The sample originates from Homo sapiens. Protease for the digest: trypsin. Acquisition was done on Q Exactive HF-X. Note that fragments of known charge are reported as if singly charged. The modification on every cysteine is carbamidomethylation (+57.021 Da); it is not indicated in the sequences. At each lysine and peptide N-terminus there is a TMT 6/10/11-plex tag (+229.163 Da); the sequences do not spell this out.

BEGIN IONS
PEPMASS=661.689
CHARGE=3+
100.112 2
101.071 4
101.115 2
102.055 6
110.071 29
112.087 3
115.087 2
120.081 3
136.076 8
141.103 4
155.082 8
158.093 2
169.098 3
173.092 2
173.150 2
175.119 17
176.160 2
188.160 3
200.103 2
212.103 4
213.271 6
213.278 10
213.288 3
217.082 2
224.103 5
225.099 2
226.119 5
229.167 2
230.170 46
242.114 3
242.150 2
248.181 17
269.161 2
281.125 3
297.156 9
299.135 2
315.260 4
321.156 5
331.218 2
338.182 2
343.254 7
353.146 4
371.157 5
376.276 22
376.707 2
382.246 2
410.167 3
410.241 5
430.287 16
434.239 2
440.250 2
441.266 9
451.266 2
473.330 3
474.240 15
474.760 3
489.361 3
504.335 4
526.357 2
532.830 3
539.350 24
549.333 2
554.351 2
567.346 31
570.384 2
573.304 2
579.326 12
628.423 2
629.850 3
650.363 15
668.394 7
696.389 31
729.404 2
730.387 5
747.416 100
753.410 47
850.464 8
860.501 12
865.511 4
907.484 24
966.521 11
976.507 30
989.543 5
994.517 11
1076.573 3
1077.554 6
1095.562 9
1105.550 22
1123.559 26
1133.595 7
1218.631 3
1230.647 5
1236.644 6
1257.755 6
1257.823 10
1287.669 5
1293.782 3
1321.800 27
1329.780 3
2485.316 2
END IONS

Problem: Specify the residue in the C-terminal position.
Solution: Arginine [R].

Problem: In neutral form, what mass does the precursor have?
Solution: 1982.045 Da; that is (m/z − 1.00728) times 3.

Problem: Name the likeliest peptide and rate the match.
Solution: LSHEGPGSELPAGALYR
How sure: firm, 99%

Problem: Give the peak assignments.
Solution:
mz,ion
175.119,y1
338.182,y2
451.266,y3
579.326,y5
650.363,y6
747.416,y7
860.501,y8
989.543,y9
1076.573,y10
1133.595,y11
1230.647,y12
1287.669,y13
343.254,b1
430.287,b2
567.346,b3
696.389,b4
753.410,b5
850.464,b6
907.484,b7
994.517,b8
1123.559,b9
1236.644,b10
158.093,y1-NH3
321.156,y2-NH3
434.239,y3-NH3
730.387,y7-NH3
549.333,b3-H2O
976.507,b8-H2O
1105.550,b9-H2O
1218.631,b10-H2O
315.260,a1
539.350,a3
668.394,a4
966.521,a8
1095.562,a9
141.103,int(PA-CO)
155.082,int(GP)
169.098,int(PA)
200.103,int(AGA)
212.103,int(GPG)
217.082,int(SE)
224.103,int(PGS-H2O)
225.099,int(SH)
226.119,int(PAG)
242.114,int(PGS)
242.150,int(GAL)
297.156,int(PAGA)
299.135,int(GPGS)
371.157,int(PGSE)
410.241,int(PAGAL)
573.304,int(PAGALY)
102.055,Imm-E
110.071,Imm-H
112.087,Imm-R-NH3
136.076,Imm-Y
230.170,intact tag

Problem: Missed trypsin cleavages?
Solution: It has none.